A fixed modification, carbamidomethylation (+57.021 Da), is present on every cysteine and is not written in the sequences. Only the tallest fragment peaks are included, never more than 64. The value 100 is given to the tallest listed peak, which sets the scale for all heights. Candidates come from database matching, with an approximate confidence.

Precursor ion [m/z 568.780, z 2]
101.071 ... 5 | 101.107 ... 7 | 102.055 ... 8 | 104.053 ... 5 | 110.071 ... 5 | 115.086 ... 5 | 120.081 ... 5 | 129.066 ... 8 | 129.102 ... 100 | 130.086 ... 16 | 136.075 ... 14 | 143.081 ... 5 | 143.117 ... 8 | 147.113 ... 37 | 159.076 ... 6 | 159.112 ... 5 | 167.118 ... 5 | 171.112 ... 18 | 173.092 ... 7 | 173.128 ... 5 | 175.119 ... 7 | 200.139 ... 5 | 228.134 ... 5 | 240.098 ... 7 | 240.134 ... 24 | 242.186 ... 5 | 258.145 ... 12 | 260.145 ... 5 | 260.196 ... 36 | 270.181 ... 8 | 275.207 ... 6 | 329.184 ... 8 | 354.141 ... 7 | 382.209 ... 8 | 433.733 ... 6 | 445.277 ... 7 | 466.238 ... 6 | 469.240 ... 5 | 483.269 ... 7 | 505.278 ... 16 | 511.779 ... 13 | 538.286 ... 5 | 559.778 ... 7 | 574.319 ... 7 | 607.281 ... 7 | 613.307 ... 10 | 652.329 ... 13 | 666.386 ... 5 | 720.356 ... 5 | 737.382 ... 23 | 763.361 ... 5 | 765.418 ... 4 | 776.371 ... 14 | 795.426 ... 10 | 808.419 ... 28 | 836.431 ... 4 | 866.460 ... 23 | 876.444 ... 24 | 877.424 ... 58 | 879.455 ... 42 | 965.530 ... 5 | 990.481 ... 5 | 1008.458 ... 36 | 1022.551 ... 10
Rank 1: KMTYFYGAR 0.99
Formula: C53H77N13O13S; Share of listed intensity explained: 21%; Cleavages seen: 6 of 8; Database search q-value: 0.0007; Organism: Bacteroides intestinalis; Order taken from the database: Y6-A8
Matched peaks: 101.107 = a1, 104.053 = immonium M, 120.081 = immonium F, 136.075 = immonium Y, 175.119 = y1, 260.145 = b2, 466.238 = y4, 559.778 = p-H2O^2, 613.307 = y5, 776.371 = y6, 877.424 = y7, 1008.458 = y8
Another precursor seems to contribute: LGVAEKYDIK (2+), giving 147.113 = y1, 171.112 = b2, 260.196 = y2, 270.181 = b3, 538.286 = y4, 666.386 = y5, 795.426 = y6, 866.460 = y7, 876.444 = b8, 965.530 = y8, 1022.551 = y9

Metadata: Enzymatic digestion was performed using trypsin. Instrument: Orbitrap Exploris 480, HCD.